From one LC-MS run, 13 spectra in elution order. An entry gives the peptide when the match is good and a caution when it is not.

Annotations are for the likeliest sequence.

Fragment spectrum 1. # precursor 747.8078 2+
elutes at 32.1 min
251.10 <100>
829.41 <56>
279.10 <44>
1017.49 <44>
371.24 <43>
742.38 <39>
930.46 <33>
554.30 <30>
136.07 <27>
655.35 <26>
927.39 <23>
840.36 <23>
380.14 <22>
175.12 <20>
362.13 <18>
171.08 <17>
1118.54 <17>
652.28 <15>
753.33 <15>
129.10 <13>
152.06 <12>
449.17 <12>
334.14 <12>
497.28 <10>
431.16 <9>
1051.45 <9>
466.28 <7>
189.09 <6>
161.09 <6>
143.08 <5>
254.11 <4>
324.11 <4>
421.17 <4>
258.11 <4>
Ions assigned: y(1) at 175.12, y(3) at 371.24, y(6) at 652.28, y(7) at 753.33, y(8) at 840.36, y(9) at 927.39, b(2) at 279.10, b(3) at 380.14, y(5)-H3PO4 at 497.28, y(6)-H3PO4 at 554.30, y(7)-H3PO4 at 655.35, y(8)-H3PO4 at 742.38, y(9)-H3PO4 at 829.41, y(10)-H3PO4 at 930.46, y(11)-H3PO4 at 1017.49, y(12)-H3PO4 at 1118.54, b(3)-H2O at 362.13, b(4)-H2O at 449.17, a(2) at 251.10, TS-CO internal at 161.09, TS-H2O internal at 171.08, TS internal at 189.09
Suggested sequence: DYTSTSSTGGS(+79.97)PVR, probability 0.99
Precursor error: -1.7 ppm; Bonds covered: 8 of 13; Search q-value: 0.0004; Source protein: E3 ubiquitin-protein ligase RBBP6 (RBBP6, Q7Z6E9); Position in protein: 1267-1280; Neutral mass: 1493.601 Da

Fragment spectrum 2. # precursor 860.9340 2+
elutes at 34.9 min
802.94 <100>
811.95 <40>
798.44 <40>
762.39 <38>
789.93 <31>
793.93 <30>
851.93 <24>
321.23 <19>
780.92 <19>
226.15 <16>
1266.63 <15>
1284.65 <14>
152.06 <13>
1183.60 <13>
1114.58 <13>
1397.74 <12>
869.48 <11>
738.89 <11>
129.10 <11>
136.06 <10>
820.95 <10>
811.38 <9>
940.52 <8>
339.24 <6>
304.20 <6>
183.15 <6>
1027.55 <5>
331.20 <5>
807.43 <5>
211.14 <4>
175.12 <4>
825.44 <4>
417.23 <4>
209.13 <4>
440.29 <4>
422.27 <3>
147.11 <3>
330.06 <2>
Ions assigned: y(4) at 417.23, y(7) at 798.44, y(8) at 869.48, y(9) at 940.52, y(10) at 1027.55, y(11) at 1114.58, b(2) at 226.15, b(3) at 339.24, b(4) at 440.29, y(12)-H3PO4 at 1183.60, y(13)-H3PO4 at 1284.65, y(14)-H3PO4 at 1397.74, b(2)-NH3 at 209.13, b(3)-H2O at 321.23, b(4)-H2O at 422.27, b(9)-H3PO4 at 825.44, parent-H3PO4++ at 811.95, parent-H2O++ at 851.93, PL-CO internal at 183.15, PL internal at 211.14
Suggested sequence: KPLTS(+79.97)SSAAPQRPIST, probability 0.95
Precursor error: -1.3 ppm; Bonds covered: 9 of 15; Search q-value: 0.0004; Source protein: Microtubule-associated protein RP/EB family member 1 (MAPRE1, Q15691); Position in protein: 151-166; Neutral mass: 1719.853 Da

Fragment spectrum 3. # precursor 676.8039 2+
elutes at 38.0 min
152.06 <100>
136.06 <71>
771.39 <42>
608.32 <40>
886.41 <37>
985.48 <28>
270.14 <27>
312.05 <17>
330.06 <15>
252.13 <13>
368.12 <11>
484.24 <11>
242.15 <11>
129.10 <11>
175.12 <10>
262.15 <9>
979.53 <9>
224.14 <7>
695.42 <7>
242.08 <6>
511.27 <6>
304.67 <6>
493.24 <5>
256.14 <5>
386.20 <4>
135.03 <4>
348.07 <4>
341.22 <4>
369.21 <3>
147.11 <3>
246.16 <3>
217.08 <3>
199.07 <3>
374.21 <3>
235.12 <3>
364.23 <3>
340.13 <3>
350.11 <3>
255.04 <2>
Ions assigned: y(1) at 175.12, y(2) at 246.16, y(3) at 374.21, y(4) at 511.27, y(5) at 608.32, y(5)++ at 304.67, y(6) at 771.39, y(6)++ at 386.20, y(7) at 886.41, y(8) at 985.48, y(8)++ at 493.24, b(2) at 255.04, b(3) at 368.12, b(3)-H3PO4 at 270.14, b(3)-H2O at 350.11, b(4)-H3PO4 at 369.21, b(5)-H3PO4 at 484.24, a(3) at 340.13, PH internal at 235.12
Suggested sequence: S(+79.97)SLVDYPHQAR, probability 0.60; else SS(+79.97)LVDYPHQAR, probability 0.35
Source protein: Rho GTPase-activating protein 45 (ARHGAP45, Q92619); Position in protein: 951-961; Neutral mass: 1351.593 Da

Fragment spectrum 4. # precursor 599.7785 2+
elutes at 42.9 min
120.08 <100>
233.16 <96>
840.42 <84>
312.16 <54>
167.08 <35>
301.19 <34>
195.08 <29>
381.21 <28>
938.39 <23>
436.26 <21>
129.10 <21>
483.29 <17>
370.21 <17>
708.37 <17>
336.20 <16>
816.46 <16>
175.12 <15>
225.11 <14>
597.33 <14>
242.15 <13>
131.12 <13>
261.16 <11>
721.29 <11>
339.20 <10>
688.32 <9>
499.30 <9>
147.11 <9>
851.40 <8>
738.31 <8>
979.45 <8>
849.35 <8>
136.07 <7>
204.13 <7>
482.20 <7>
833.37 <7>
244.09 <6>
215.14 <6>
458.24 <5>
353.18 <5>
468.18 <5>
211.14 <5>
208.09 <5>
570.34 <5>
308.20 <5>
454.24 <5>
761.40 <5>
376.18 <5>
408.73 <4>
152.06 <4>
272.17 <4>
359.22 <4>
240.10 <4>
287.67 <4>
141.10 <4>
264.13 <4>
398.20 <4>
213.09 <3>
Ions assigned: y(1) at 147.11, y(2) at 204.13, y(3) at 301.19, y(4) at 468.18, y(8) at 938.39, b(2) at 261.16, b(3) at 376.18, y(1)-H2O at 129.10, y(4)-H3PO4 at 370.21, y(5)-H3PO4 at 483.29, y(5)-H3PO4++ at 242.15, y(6)-H3PO4 at 597.33, y(8)-H3PO4 at 840.42, a(2) at 233.16, DQ internal at 244.09, F immonium at 120.08
Suggested sequence: FIDQNLS(+79.97)PGK, probability 0.99
Precursor error: -0.5 ppm; Bonds covered: 6 of 9; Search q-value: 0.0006; Source protein: Transcription factor Dp-1 (TFDP1, Q14186); Position in protein: 17-26; Neutral mass: 1197.542 Da

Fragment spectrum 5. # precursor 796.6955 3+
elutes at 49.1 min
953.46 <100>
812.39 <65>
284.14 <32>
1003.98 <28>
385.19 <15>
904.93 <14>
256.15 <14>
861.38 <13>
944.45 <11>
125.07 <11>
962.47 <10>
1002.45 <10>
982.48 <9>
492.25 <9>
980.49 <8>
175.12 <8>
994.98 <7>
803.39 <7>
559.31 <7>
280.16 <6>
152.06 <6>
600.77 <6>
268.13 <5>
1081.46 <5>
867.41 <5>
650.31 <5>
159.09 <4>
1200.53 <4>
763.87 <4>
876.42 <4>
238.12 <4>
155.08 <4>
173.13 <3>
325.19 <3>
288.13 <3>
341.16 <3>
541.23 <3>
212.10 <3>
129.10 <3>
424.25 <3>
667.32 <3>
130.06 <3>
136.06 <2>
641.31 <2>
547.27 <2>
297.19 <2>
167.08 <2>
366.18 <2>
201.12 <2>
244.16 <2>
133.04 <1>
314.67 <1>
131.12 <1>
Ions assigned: y(1) at 175.12, y(4) at 559.31, y(4)++ at 280.16, y(10) at 1081.46, y(10)++ at 541.23, y(17)++ at 861.38, y(20)++ at 1002.45, b(2) at 284.14, b(3) at 385.19, b(6) at 667.32, y(5)-H3PO4++ at 314.67, y(10)-H3PO4++ at 492.25, y(12)-H3PO4 at 1200.53, y(12)-H3PO4++ at 600.77, y(16)-H3PO4++ at 763.87, y(17)-H3PO4++ at 812.39, y(18)-H3PO4++ at 876.42, y(19)-H3PO4++ at 904.93, y(20)-H3PO4++ at 953.46, y(21)-H3PO4++ at 1003.98, b(8)-H2O at 803.39, PG internal at 155.08, PGG internal at 212.10, WT internal at 288.13, PGGL internal at 325.19, PGGLV internal at 424.25, C(cam) immonium at 133.04, W immonium at 159.09
Suggested sequence: PWTPGQPGGLVGC(+57.02)PGSGGS(+79.97)PMRR, probability 0.95
Precursor error: -0.7 ppm; Bonds covered: 6 of 22; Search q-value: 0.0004; Source protein: Insulin receptor substrate 2 (IRS2, Q9Y4H2); Position in protein: 1219-1241; Neutral mass: 2387.065 Da

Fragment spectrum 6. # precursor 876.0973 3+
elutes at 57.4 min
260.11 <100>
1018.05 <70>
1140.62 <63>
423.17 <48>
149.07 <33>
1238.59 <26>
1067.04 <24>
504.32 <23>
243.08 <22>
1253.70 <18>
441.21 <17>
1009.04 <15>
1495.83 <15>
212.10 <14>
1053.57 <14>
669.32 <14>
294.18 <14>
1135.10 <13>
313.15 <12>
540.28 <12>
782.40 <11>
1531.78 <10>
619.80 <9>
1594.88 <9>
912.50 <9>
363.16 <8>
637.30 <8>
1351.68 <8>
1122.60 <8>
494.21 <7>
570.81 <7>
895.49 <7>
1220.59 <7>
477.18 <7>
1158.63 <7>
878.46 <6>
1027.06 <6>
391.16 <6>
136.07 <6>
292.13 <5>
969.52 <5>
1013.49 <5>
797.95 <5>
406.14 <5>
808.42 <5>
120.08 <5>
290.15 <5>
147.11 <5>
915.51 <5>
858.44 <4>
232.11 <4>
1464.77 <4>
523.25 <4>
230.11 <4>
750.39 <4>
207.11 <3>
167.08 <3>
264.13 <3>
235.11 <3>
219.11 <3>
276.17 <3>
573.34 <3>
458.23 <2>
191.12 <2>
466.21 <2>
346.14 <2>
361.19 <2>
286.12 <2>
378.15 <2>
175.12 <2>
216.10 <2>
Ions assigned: none
Suggested sequence: no confident match
Neutral mass: 2625.270 Da

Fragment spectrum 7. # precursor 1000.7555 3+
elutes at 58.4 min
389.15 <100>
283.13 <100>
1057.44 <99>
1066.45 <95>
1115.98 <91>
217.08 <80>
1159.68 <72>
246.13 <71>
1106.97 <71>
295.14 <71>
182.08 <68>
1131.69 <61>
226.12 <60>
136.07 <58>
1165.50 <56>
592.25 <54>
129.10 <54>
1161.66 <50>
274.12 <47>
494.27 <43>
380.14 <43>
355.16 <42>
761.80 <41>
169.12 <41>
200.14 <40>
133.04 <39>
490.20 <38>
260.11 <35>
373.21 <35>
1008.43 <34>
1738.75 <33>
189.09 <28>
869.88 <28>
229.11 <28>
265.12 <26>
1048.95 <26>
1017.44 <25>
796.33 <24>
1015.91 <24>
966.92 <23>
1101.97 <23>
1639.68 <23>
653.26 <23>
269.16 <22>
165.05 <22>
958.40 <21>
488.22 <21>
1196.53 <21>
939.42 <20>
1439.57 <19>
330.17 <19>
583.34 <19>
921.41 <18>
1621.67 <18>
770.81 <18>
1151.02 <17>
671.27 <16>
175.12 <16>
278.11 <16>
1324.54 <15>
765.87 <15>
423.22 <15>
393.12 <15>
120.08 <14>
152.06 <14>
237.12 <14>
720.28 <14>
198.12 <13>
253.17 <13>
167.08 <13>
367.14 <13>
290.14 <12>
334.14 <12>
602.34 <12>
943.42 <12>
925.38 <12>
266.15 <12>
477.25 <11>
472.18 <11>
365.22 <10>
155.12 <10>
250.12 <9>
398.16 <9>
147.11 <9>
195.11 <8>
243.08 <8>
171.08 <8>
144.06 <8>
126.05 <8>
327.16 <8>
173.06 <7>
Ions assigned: y(1) at 182.08, y(2) at 283.13, y(3) at 398.16, y(5) at 671.27, b(2) at 200.14, b(3) at 367.14, b(5) at 592.25, b(16)++ at 958.40, b(17)++ at 1015.91, b(20)++ at 1165.50, y(2)-H2O at 265.12, y(3)-H2O at 380.14, y(5)-H2O at 653.26, b(3)-H3PO4 at 269.16, b(5)-H3PO4 at 494.27, b(17)-H3PO4++ at 966.92, b(18)-H3PO4++ at 1017.44, b(18)-H2O++ at 1057.44, b(19)-H2O++ at 1106.97, b(21)-H3PO4++ at 1196.53, LDT internal at 330.17, C(+57.02)LD internal at 389.15, S(+79.97)PQ internal at 393.12, PPVE internal at 423.22, VC(+57.02)LD internal at 488.22, C(+57.02)LDT internal at 490.20, F immonium at 120.08, C(cam) immonium at 133.04, Y immonium at 136.07
Suggested sequence: AKS(+79.97)PQPPVEEEDEHFDDTVVC(+57.02)LDTY, probability 0.99
Precursor error: +0.9 ppm; Bonds covered: 9 of 24; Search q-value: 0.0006; Source protein: Heterogeneous nuclear ribonucleoprotein U (HNRNPU, Q00839); Position in protein: 269-293; Neutral mass: 2999.245 Da

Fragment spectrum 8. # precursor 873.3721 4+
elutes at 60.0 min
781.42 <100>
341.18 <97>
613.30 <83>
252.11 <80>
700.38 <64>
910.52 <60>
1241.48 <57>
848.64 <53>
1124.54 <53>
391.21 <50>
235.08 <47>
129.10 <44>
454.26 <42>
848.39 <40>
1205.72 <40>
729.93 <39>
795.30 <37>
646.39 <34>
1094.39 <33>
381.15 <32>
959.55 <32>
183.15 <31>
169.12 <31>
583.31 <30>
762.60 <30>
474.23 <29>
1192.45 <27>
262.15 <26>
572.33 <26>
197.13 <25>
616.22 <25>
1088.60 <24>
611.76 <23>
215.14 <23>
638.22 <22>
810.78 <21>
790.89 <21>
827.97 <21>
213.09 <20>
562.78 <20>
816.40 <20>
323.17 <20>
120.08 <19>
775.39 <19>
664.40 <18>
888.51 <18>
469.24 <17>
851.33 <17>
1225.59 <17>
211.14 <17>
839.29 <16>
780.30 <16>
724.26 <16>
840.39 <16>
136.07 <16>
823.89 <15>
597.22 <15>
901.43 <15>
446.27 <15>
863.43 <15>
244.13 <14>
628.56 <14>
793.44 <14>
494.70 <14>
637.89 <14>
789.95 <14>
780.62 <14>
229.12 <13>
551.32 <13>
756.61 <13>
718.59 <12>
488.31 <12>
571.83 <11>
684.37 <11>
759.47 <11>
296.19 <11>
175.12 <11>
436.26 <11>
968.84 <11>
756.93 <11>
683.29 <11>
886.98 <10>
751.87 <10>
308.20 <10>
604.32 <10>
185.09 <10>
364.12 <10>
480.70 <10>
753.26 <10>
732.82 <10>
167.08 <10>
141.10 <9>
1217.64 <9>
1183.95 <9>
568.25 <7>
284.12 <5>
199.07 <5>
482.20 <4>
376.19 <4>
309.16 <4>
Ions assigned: y(4) at 488.31, y(6) at 700.38, y(8) at 910.52, y(11) at 1205.72, y(16)++ at 886.98, b(2) at 252.11, b(3) at 381.15, b(4) at 482.20, b(5) at 597.22, b(23)+++ at 827.97, y(2)-H2O at 229.12, b(2)-NH3 at 235.08, b(3)-NH3 at 364.12, b(9)-H3PO4 at 851.33, b(10)-H3PO4++ at 494.70, b(15)-H3PO4++ at 753.26, b(16)-H3PO4++ at 810.78, b(17)-H3PO4++ at 839.29, b(21)-H3PO4++ at 1094.39, b(23)-H3PO4++ at 1192.45, PVV internal at 296.19, PLP internal at 308.20, PDK internal at 341.18, LPDK internal at 454.26, PLPDK internal at 551.32, PDKIE internal at 583.31, PLPDKI internal at 664.40, F immonium at 120.08
Suggested sequence: NHETDGGS(+79.97)AHGDDDDDGPHFEPVVPLPDKIEV, probability 0.98
Precursor error: -1.2 ppm; Bonds covered: 10 of 31; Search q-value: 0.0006; Source protein: E3 SUMO-protein ligase RanBP2 (RANBP2, P49792); Position in protein: 1153-1184; Neutral mass: 3489.459 Da

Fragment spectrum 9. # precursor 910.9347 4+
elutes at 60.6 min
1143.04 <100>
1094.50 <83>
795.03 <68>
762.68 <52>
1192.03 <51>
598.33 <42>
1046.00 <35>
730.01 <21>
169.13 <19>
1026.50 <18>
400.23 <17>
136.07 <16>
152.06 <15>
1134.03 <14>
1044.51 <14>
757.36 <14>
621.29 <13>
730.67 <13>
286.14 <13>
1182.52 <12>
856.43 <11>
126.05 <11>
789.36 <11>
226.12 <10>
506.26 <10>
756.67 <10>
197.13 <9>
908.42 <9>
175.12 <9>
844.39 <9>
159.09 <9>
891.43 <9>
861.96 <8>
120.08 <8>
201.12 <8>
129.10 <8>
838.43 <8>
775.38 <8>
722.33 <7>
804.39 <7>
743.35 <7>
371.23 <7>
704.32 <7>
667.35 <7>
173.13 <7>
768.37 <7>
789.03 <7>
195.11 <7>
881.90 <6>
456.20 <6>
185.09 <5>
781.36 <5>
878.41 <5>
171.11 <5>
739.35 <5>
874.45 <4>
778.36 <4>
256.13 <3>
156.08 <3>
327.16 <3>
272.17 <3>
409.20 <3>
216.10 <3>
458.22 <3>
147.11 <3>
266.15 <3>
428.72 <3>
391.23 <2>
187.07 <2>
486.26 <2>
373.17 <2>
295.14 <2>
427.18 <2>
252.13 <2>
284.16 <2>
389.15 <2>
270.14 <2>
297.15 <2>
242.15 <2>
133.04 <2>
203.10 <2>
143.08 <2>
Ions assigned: y(1) at 175.12, y(3) at 400.23, y(5) at 598.33, y(15)++ at 881.90, y(20)+++ at 762.68, y(21)++ at 1192.03, y(21)+++ at 795.03, b(2) at 171.11, b(3) at 286.14, b(5) at 486.26, b(8) at 775.38, b(9) at 874.45, y(6)-H3PO4 at 667.35, y(8)-H3PO4 at 891.43, y(19)-H3PO4++ at 1046.00, y(21)-H3PO4++ at 1143.04, b(8)-H2O at 757.36, b(9)-H2O at 856.43, b(11)-H2O at 1044.51, PV-CO internal at 169.13, IS-CO internal at 173.13, PP internal at 195.11, PV internal at 197.13, IS internal at 201.12, QS internal at 216.10, PQ internal at 226.12, LQ internal at 242.15, TPQ internal at 327.16, GDIS internal at 373.17, PVPP internal at 391.23, PPVD internal at 409.20, PVDD internal at 427.18, PPPVD internal at 506.26, PPPVDD internal at 621.29
Suggested sequence: IGDISTSTVSTPVPPPVDDTWLQSASSHS(+79.97)PTPQR, probability 0.85; else other, probability 0.15
Precursor error: +0.1 ppm; Bonds covered: 11 of 33; Source protein: Dynamin-2 (DNM2, P50570); Position in protein: 736-769; Neutral mass: 3639.710 Da

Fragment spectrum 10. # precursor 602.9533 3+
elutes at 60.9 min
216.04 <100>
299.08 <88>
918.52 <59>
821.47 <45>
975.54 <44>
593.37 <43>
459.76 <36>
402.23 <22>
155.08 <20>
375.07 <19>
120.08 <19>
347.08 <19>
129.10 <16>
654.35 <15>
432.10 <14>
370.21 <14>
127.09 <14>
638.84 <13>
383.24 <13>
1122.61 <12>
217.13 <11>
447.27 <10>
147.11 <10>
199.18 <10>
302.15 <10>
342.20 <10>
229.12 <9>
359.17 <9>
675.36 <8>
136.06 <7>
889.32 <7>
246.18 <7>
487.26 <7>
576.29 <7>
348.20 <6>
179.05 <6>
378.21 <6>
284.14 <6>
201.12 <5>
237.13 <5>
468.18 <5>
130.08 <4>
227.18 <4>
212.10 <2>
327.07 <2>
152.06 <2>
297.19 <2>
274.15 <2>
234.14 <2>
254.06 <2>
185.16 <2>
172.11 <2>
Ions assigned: y(1) at 147.11, y(2) at 246.18, y(3) at 383.24, y(5) at 593.37, y(5)++ at 297.19, y(7) at 821.47, y(8) at 918.52, y(8)++ at 459.76, y(9) at 975.54, y(10) at 1122.61, y(12)++ at 638.84, b(2) at 375.07, b(3) at 432.10, b(8) at 889.32, y(1)-H2O at 129.10, y(1)-NH3 at 130.08, a(1) at 216.04, a(2) at 347.08, GP-CO internal at 127.09, GP internal at 155.08, HV internal at 237.13, GPF internal at 302.15, PLH internal at 348.20, GPFG internal at 359.17, PLHV internal at 447.27, PMPLH internal at 576.29, PMPLHV internal at 675.36, F immonium at 120.08
Suggested sequence: Y(+79.97)MGVGPFGPPMPLHVK, probability 0.99
Precursor error: -1.0 ppm; Bonds covered: 11 of 15; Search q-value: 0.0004; Source protein: Phosphatidylinositol 3,4,5-trisphosphate 5-phosphatase 1 (INPP5D, Q92835); Position in protein: 915-930; Neutral mass: 1805.838 Da

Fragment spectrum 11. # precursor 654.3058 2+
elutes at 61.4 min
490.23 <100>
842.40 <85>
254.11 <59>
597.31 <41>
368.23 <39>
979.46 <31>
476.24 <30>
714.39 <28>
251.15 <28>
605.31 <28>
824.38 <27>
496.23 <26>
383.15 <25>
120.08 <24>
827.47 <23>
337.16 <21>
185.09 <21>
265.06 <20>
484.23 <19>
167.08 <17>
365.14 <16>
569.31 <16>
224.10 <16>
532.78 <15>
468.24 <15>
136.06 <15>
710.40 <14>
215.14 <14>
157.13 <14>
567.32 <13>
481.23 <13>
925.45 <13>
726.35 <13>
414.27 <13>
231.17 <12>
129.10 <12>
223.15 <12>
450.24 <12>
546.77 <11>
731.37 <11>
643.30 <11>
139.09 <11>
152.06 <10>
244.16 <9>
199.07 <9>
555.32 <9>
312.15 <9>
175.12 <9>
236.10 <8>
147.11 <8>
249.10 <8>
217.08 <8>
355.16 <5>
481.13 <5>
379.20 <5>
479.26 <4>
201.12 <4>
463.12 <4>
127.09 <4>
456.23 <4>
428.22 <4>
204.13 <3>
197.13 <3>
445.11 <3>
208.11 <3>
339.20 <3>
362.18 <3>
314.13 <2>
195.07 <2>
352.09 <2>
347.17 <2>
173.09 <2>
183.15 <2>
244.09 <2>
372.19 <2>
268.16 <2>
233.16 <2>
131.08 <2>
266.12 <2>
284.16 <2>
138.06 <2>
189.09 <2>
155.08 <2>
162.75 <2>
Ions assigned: y(2) at 231.17, y(3) at 368.23, y(5) at 567.32, y(6) at 714.39, y(7) at 827.47, b(2) at 265.06, b(3) at 352.09, b(4) at 481.13, y(4)-NH3 at 479.26, b(2)-H3PO4 at 167.08, b(3)-H3PO4 at 254.11, b(4)-H3PO4 at 383.15, b(4)-H2O at 463.12, b(5)-H3PO4 at 496.23, b(6)-H3PO4 at 643.30, b(8)-H3PO4 at 842.40, b(9)-H3PO4 at 979.46, b(9)-H3PO4++ at 490.23, b(10)-H3PO4++ at 546.77, parent-H3PO4++ at 605.31, PS internal at 185.09, SE-CO internal at 189.09, SE-H2O internal at 199.07, SE internal at 217.08, HI-CO internal at 223.15, HI internal at 251.15, QH internal at 266.12, PSE internal at 314.13, AQH internal at 337.16, FAQ internal at 347.17, QHI internal at 379.20, AQHI internal at 450.24, FAQH internal at 484.23, F immonium at 120.08
Suggested sequence: S(+79.97)PSELFAQHIV, probability 0.95
Precursor error: +0.9 ppm; Bonds covered: 7 of 10; Source protein: Thyroid hormone receptor-associated protein 3 (THRAP3, Q9Y2W1); Position in protein: 622-632; Neutral mass: 1306.597 Da

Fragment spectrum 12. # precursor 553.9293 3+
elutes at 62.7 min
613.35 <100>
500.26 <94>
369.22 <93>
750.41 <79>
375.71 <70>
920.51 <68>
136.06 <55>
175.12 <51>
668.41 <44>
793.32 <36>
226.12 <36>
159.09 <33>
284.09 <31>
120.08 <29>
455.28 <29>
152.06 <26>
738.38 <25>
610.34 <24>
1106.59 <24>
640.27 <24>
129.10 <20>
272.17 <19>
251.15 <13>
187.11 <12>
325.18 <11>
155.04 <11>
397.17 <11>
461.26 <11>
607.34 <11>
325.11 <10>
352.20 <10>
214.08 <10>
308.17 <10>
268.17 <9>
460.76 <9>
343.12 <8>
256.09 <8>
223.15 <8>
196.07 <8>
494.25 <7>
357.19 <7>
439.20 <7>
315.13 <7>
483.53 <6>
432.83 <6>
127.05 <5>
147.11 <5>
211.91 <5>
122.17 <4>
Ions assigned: y(1) at 175.12, y(2) at 272.17, y(3) at 369.22, y(4) at 500.26, y(5) at 613.35, y(6) at 750.41, y(6)++ at 375.71, y(8) at 920.51, y(8)++ at 460.76, y(9) at 1106.59, y(10)++ at 610.34, y(3)-NH3 at 352.20, b(3)-H3PO4 at 214.08, b(4)-H3PO4 at 343.12, IH-CO internal at 223.15, IH internal at 251.15, GIH internal at 308.17, LWG internal at 357.19, WGIH internal at 494.25, W immonium at 159.09
Suggested sequence: SS(+79.97)GELWGIHLMPPR, probability 0.55; else S(+79.97)SGELWGIHLMPPR, probability 0.45
Source protein: Phosphatidylinositol 4,5-bisphosphate 3-kinase catalytic subunit alpha isoform (PIK3CA, P42336); Position in protein: 6-19; Neutral mass: 1658.766 Da

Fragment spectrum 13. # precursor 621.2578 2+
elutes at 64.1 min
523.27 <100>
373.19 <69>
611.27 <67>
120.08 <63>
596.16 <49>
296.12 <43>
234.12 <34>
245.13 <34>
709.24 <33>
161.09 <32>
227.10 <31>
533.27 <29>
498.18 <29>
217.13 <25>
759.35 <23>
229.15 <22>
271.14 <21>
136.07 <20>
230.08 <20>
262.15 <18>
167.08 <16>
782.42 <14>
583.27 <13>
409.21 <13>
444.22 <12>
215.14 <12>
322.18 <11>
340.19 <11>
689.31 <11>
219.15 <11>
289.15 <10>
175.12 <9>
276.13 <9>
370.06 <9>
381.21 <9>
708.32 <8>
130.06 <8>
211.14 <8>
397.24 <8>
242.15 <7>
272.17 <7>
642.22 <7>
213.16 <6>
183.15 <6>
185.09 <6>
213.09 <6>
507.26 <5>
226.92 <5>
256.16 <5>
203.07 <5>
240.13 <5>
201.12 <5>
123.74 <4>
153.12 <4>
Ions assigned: y(2) at 161.09, y(3) at 289.15, y(5) at 533.27, b(2) at 203.07, b(3) at 370.06, b(5) at 596.16, b(6) at 709.24, y(3)-H2O at 271.14, b(5)-H3PO4 at 498.18, b(6)-H3PO4 at 611.27, b(7)-H3PO4 at 708.32, PEI internal at 340.19, PFQ internal at 373.19, PFQA internal at 444.22, F immonium at 120.08
Suggested sequence: SDS(+79.97)PEIPFQAA, probability 0.90; else S(+79.97)DSPEIPFQAA, probability 0.05
Precursor error: -0.2 ppm; Bonds covered: 6 of 10; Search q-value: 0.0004; Source protein: TP53-binding protein 1 (TP53BP1, Q12888); Position in protein: 1460-1470; Neutral mass: 1240.501 Da

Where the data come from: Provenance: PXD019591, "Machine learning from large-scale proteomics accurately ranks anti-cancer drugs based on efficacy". Species sampled: Homo sapiens. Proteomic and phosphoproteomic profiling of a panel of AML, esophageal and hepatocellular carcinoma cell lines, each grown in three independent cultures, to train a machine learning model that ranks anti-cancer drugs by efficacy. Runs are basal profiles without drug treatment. Sample conditions: material: cancer cell line. Cleavage enzyme: trypsin. Data acquired on Q Exactive Plus.